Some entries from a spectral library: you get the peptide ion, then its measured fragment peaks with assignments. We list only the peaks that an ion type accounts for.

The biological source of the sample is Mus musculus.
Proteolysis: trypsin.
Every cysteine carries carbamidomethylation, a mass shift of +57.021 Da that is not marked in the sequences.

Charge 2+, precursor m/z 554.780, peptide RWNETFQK
101.0713:2310 [Imm-Q]
102.0550:781 [Imm-E]
120.0809:7109 [Imm-F]
129.1022:10000 [y1-H2O]
130.0862:3748 [y1-NH3]
147.1127:4614 [y1]
257.1605:1852 [y2-H2O]
258.1444:3539 [y2-NH3]
275.1685:789 [y2]
546.2663:2981 [precursor-NH3++]
586.2717:3340 [b4]
669.3046:2042 [b5-H2O]
687.3210:5433 [b5]
806.3937:4567 [a6]
834.3884:5707 [b6]
934.4532:2118 [a7]
962.4463:3346 [b7]
Match confidence: firm, 98%

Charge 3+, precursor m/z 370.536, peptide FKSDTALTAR
120.0809:3664 [Imm-F]
158.0922:1036 [y1-NH3]
173.0921:506 [internal TA]
175.1189:10000 [y1]
246.1558:1201 [y2]
276.1697:732 [b2]
347.2041:5273 [y3]
442.2781:733 [y4-H2O]
460.2874:3155 [y4]
650.3145:651 [b6]
Match confidence: firm, 98%

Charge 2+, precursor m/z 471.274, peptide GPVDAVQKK
127.0867:4326 [a2]
129.1023:10000 [y1-H2O]
130.0863:2268 [y1-NH3]
147.1126:3208 [y1]
155.0813:5654 [b2]
226.1555:1149 [a3]
254.1508:953 [b3]
275.2078:1256 [y2]
442.7642:1074 [y8++]
573.3681:1808 [y5]
688.3982:4961 [y6]
787.4636:3145 [y7]
Match confidence: firm, 99%

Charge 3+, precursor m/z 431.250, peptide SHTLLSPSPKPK
110.0714:3078 [Imm-H]
129.1023:10000 [y1-H2O]
130.0862:2371 [y1-NH3]
147.1126:5186 [y1]
225.0984:2558 [b2]
226.1545:3313 [y2-H2O]
244.1652:4464 [y2]
439.2307:2086 [b4]
469.3130:3041 [y4]
552.3124:1828 [b5]
653.4010:1955 [y6]
Match confidence: firm, 99%

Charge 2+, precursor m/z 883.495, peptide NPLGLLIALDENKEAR
175.1191:2380 [y1]
212.1032:2712 [b2]
246.1551:1992 [y2]
307.1765:1958 [b3-H2O]
308.1590:2788 [b3-NH3]
325.1869:3774 [b3]
365.1809:3020 [b4-NH3]
381.2500:1359 [internal PLGL]
382.2084:3628 [b4]
467.2938:1971 [a5]
478.2670:3257 [b5-NH3]
495.2901:3826 [b5]
580.3809:1074 [a6]
591.3508:2167 [b6-NH3]
608.3754:4019 [b6]
617.3326:1146 [y5]
746.3747:2610 [y6]
861.4107:2661 [y7]
974.4911:4573 [y8]
1045.5254:10000 [y9]
1158.6061:7520 [y10]
1271.6974:4885 [y11]
1384.7914:1547 [y12]
1441.8018:4622 [y13]
Match confidence: firm, 99%